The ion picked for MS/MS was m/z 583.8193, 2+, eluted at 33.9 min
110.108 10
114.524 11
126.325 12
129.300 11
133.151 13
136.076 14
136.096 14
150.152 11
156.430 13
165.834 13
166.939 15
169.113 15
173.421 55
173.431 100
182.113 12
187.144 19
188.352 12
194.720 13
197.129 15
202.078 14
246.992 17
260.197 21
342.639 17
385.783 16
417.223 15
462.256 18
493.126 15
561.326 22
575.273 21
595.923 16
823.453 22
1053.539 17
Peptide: ITEYVVSDLK (confidence 99%)
Molecular formula: C53H87N11O18
Mass error: +0.8 ppm
Cleavages seen: 5 of 9
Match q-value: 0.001
Neutral mass: 1165.624 Da
Fragment assignments: 136.076 [imm. Y], 187.144 [a2], 197.129 [b2-H2O], 260.197 [y2], 462.256 [y4], 561.326 [y5], 823.453 [y7], 1053.539 [y9]

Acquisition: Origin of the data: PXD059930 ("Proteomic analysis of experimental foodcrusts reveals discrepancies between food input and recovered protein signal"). Digestion protease: trypsin. Which instrument and fragmentation? Orbitrap Fusion and HCD.